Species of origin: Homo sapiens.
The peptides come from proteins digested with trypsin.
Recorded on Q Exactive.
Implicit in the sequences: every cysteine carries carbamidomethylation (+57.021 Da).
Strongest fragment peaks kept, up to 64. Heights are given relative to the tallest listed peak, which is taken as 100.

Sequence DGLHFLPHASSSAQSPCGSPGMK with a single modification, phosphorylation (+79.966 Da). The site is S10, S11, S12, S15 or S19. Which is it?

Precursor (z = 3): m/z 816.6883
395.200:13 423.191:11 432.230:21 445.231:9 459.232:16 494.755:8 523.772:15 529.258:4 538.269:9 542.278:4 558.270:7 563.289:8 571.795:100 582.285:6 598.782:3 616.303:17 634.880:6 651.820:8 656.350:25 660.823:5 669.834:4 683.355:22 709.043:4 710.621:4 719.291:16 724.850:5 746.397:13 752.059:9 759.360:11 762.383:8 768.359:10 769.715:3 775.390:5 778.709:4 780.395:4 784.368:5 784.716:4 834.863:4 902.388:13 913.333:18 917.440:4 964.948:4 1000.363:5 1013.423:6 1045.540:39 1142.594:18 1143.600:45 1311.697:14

The residue carrying it is S19: DGLHFLPHASSSAQSPCGS(ph)PGMK. The evidence from b15^2 at 768.359 and y8 at 913.333 fits S19 and not S15. The signal assigned to b13^2 at 660.823, b15^2 at 768.359 and y8 at 913.333 is compatible with S19 and not with S12. Placement on S19 fits b13^2 at 660.823, b15^2 at 768.359 and y8 at 913.333; placement on S11 does not.

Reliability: 0.99
Peaks accounted for: 423.191: b4, 432.230: y4, 459.232: b8^2, 494.755: b9^2, 529.258: b10-H2O^2, 538.269: b10^2, 558.270: y6-H3PO4, 616.303: b12-H2O^2, 651.820: b13-H2O^2, 660.823: b13^2, 683.355: b6, 724.850: b14^2, 759.360: b15-H2O^2, 762.383: b7-H2O, 768.359: b15^2, 780.395: b7, 902.388: y9-H3PO4, 913.333: y8, 1000.363: y9, 1013.423: y19^2